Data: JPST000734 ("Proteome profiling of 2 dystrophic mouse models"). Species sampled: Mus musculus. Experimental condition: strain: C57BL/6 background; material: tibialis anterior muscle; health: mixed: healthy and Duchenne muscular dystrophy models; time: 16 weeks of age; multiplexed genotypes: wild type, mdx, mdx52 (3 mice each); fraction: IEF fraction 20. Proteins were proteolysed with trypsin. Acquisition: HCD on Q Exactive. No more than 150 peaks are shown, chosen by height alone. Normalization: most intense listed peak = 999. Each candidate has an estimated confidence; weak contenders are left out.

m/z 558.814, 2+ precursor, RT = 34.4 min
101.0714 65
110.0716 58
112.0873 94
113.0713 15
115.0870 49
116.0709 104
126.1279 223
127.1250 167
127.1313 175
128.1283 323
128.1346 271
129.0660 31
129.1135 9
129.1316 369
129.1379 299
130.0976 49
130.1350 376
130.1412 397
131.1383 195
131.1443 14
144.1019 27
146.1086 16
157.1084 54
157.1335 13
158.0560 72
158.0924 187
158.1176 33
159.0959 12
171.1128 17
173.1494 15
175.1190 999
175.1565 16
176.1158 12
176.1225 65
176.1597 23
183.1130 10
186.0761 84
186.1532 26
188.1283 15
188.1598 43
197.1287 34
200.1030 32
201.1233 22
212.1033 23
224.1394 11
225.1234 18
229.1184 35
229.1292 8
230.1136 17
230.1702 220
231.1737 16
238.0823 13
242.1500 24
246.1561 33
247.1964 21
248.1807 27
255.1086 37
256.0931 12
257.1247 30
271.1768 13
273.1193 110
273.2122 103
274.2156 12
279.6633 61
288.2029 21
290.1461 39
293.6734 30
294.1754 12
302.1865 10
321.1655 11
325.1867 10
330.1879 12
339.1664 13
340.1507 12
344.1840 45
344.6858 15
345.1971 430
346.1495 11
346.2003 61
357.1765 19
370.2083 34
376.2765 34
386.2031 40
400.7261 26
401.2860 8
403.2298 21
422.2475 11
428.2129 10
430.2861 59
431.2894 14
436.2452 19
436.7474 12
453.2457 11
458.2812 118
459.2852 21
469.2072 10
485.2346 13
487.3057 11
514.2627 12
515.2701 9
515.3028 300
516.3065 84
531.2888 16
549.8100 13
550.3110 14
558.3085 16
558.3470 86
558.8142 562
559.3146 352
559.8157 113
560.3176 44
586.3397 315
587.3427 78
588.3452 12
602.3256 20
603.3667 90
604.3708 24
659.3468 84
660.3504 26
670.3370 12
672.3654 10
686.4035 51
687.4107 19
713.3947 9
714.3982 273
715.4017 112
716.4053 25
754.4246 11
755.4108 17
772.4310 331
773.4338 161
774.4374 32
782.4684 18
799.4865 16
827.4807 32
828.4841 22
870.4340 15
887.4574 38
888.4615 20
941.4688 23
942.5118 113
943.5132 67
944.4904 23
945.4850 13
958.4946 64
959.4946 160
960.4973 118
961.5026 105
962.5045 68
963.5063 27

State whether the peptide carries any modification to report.
Yes. Modification entry: a TMT 6/10/11-plex tag on the N-terminus.

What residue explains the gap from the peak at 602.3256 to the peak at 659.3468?
The distance between the peaks is 57.0212, which fits the residue mass of glycine (G), 57.0215.

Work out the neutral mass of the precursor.
The neutral mass is 1115.613 Da, from (m/z − 1.00728) × 2.

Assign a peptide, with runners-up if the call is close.
[+229.1629]-DLGAQLDR
ID confidence: 99%
Lower-ranked matches: none

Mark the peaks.
Imm-Q	101.0714
Imm-R-NH3	112.0873
tag reporter	126.1279
tag reporter	127.1250
tag reporter	127.1313
tag reporter	128.1283
tag reporter	128.1346
GA internal	129.0660
Imm-R	129.1135
tag reporter	129.1316
tag reporter	129.1379
tag reporter	130.1350
tag reporter	130.1412
tag reporter	131.1383
tag reporter	131.1443
y1-H2O	157.1084
y1-NH3	158.0924
y1-NH3 isotope	159.0959
LG internal	171.1128
y1	175.1190
y1 isotope	176.1225
AQ internal	200.1030
LD-CO internal	201.1233
LD internal	229.1184
tag ion	230.1702
tag ion isotope	231.1737
QL internal	242.1500
GAQ internal	257.1247
y2-NH3	273.1193
y2	290.1461
b1	345.1971
b1 isotope	346.2003
QLD internal	357.1765
LGAQ internal	370.2083
y3-NH3	386.2031
y3	403.2298
AQLD internal	428.2129
a2	430.2861
a2 isotope	431.2894
b2	458.2812
b2 isotope	459.2852
a3	487.3057
y4-NH3	514.2627
y4-NH3 isotope	515.2701
b3	515.3028
b3 isotope	516.3065
y4	531.2888
parent-H2O 2+	549.8100
parent-H2O 2+ isotope	550.3110
a4	558.3470
parent 2+	558.8142
parent 2+ isotope	559.3146
parent 2+ 2nd isotope	559.8157
parent 2+ 3rd isotope	560.3176
b4	586.3397
b4 isotope	587.3427
b4 2nd isotope	588.3452
y5	602.3256
y6	659.3468
y6 isotope	660.3504
a5	686.4035
a5 isotope	687.4107
b5	714.3982
b5 isotope	715.4017
b5 2nd isotope	716.4053
y7-H2O	754.4246
y7-NH3	755.4108
y7	772.4310
y7 isotope	773.4338
y7 2nd isotope	774.4374
a6	799.4865
b6	827.4807
b6 isotope	828.4841
b7	942.5118
b7 isotope	943.5132

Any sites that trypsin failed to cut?
None present.

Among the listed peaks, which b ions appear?
b1, b2, b3, b4, b5, b6 and b7.